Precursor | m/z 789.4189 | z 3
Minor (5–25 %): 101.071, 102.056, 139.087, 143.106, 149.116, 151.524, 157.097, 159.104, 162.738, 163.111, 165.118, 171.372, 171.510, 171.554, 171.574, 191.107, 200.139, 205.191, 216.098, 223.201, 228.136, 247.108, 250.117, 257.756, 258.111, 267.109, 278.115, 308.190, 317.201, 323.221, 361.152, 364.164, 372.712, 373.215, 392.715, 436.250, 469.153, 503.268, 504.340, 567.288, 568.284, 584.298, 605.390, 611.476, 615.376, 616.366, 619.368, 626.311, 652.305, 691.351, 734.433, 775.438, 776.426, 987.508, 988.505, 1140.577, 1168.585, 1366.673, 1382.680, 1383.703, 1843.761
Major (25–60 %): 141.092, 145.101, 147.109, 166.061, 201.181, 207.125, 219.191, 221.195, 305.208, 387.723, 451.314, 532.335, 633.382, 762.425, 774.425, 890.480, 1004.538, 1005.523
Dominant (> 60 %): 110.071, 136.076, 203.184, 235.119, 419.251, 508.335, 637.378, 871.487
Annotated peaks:
136.076 → Y immonium
235.119 → internal PH
419.251 → b(1)
110.071 → H immonium
508.335 → y(2)
871.487 → y(5)
637.378 → y(3)
532.335 → b(2)
762.425 → b(4)
890.480 → b(5)
387.723 → y(4)^2
633.382 → b(3)
305.208 → intact tag
451.314 → y(1)
436.250 → y(5)^2
504.340 → a(2)
615.376 → b(3)-H2O
216.098 → internal TN
619.368 → y(3)-H2O
1382.680 → b(9)
267.109 → internal HE
102.056 → E immonium
734.433 → a(4)
101.071 → Q immonium
605.390 → a(3)
Proposed peptides: {"[iTRAQ8plex]-NLTEQNYTNIPHEGK[iTRAQ8plex]": "99%"}
Modifications: an iTRAQ 8-plex tag on the N-terminus and an iTRAQ 8-plex tag on K15 | Molecular formula: C89[13C]14H164N28[15N]2O33 | Mass error: -5.9 ppm | Bonds covered: 11 of 14 | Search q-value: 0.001

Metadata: Source organism: Capra hircus. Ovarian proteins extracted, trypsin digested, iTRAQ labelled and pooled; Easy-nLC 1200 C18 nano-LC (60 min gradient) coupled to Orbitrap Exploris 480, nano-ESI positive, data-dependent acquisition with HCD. Sample conditions: strain: Anhui white goat; material: ovary; itraq mix: prepubertal and pubertal ovaries. Cleavage enzyme: trypsin.